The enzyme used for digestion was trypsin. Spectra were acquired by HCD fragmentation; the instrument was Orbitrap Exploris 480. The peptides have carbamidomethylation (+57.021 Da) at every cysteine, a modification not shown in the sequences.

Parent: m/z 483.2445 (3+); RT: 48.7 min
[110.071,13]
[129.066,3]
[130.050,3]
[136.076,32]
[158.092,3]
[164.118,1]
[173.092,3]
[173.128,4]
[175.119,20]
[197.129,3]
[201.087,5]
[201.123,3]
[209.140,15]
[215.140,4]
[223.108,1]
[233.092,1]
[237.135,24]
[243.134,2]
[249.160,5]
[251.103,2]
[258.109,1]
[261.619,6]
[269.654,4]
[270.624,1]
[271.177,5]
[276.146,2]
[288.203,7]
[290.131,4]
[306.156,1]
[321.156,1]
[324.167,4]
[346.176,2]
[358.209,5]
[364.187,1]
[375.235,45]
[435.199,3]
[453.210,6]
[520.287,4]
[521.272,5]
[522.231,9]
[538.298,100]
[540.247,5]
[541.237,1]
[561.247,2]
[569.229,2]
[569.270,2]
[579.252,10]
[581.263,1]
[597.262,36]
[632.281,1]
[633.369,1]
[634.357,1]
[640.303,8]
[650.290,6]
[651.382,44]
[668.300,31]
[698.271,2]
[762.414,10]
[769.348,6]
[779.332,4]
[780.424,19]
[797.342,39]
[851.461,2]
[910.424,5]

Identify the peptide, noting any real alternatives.
HVSESGAELYSIR [99%]

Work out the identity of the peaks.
[(110.071, "immonium H"), (129.066, "internal GA"), (136.076, "immonium Y"), (158.092, "y1-NH3+"), (173.092, "internal AE-CO"), (173.128, "internal SI-CO"), (175.119, "y1+"), (201.087, "internal AE"), (201.123, "internal SI"), (209.140, "a2+"), (215.140, "internal EL-CO"), (223.108, "internal YS-CO"), (233.092, "internal YS-H2O"), (237.135, "b2+"), (243.134, "internal EL"), (251.103, "internal YS"), (258.109, "internal GAE"), (261.619, "b5-H2O++"), (269.654, "y4++"), (270.624, "b5++"), (271.177, "y2-NH3+"), (288.203, "y2+"), (290.131, "b6-H2O++"), (306.156, "b3-H2O+"), (324.167, "b3+"), (346.176, "internal LYS-H2O"), (358.209, "y3-NH3+"), (364.187, "internal LYS"), (375.235, "y3+"), (435.199, "b4-H2O+"), (453.210, "b4+"), (520.287, "y4-H2O+"), (521.272, "y4-NH3+"), (522.231, "b5-H2O+"), (538.298, "y4+"), (540.247, "b5+"), (569.270, "a6+"), (579.252, "b6-H2O+"), (597.262, "b6+"), (633.369, "y5-H2O+"), (634.357, "y5-NH3+"), (640.303, "a7+"), (650.290, "b7-H2O+"), (651.382, "y5+"), (668.300, "b7+"), (762.414, "y6-H2O+"), (769.348, "a8+"), (779.332, "b8-H2O+"), (780.424, "y6+"), (797.342, "b8+"), (851.461, "y7+"), (910.424, "b9+")]

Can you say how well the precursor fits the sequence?
+0.9 ppm, based on a calculated m/z of 483.2440.

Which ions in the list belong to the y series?
y1, y2, y3, y4, y5, y6 and y7.